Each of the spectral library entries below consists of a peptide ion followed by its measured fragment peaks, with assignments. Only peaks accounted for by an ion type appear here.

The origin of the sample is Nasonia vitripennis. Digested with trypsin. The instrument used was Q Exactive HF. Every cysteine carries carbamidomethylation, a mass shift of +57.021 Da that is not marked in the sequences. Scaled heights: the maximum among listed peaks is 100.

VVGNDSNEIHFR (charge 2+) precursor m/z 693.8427
102.0553 4 Imm-E
110.0713 16 Imm-H
120.0808 50 Imm-F
171.1488 96 a2
172.0711 5 internal GN
175.1189 52 y1
199.1435 35 b2
215.1387 10 internal EI-CO
243.1322 3 internal EI
256.1662 6 b3
287.0987 3 internal GND
322.1863 23 y2
459.2459 40 y3
509.2426 3 y8 2+
566.2681 6 y9 2+
572.3312 16 y4
586.2631 12 y10-NH3 2+
594.7727 35 y10 2+
635.7947 10 y11-NH3 2+
644.3087 20 y11 2+
684.8284 9 precursor-H2O 2+
701.3730 12 y5
815.4213 17 y6
902.4478 26 y7
1017.4706 18 y8
1131.5187 10 y9
1171.5129 14 y10-NH3
1188.5365 100 y10
Estimated confidence: very high, 99%